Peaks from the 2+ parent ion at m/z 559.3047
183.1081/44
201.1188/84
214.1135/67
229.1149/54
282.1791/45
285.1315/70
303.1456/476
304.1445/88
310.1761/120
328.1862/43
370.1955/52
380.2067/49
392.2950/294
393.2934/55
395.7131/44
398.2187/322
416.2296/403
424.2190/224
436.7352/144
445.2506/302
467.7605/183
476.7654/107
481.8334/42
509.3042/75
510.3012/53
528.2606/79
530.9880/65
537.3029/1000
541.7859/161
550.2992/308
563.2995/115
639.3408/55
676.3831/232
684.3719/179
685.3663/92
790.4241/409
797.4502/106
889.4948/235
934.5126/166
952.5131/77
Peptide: EVVNLFLHF
Estimated confidence: 99%
Alternative assignments: nothing close
PTMs: none
Molecular formula: C55H80N12O13
Calculated mass: 1116.5968 Da
Share of listed intensity explained: 78%
Backbone bonds with an ion: 7 of 8
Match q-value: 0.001
Protein match: BTB/POZ domain-containing protein 1 (BTBD1, Q9H0C5)
Species: Homo sapiens
Precursor neutral mass: 1116.595 Da
Marked peaks:
183.1081/44 unassigned
201.1188/84 unassigned
214.1135/67 unassigned
229.1149/54 b2
282.1791/45 unassigned
285.1315/70 unassigned
303.1456/476 y2
304.1445/88 unassigned
310.1761/120 b3-H2O
328.1862/43 b3
370.1955/52 unassigned
380.2067/49 unassigned
392.2950/294 unassigned
393.2934/55 unassigned
395.7131/44 y6++
398.2187/322 y3-H2O
416.2296/403 y3
424.2190/224 b4-H2O
436.7352/144 y7-NH3++
445.2506/302 y7++
467.7605/183 b8-H2O++
476.7654/107 b8++
481.8334/42 unassigned
509.3042/75 unassigned
510.3012/53 unassigned
528.2606/79 unassigned
530.9880/65 unassigned
537.3029/1000 b5-H2O
541.7859/161 unassigned
550.2992/308 parent-H2O++
563.2995/115 y4
639.3408/55 unassigned
676.3831/232 y5
684.3719/179 b6-H2O
685.3663/92 unassigned
790.4241/409 y6
797.4502/106 b7-H2O
889.4948/235 y7
934.5126/166 b8-H2O
952.5131/77 b8

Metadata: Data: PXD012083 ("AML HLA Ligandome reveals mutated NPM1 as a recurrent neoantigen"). The analysed material came from Homo sapiens. Sample conditions: material: peripheral blood mononuclear cells; clinical group: acute myeloid leukemia; extract: HLA-bound peptides (immunoprecipitation). Measurement was carried out with no protease digestion. Tandem mass spectra were obtained by CID.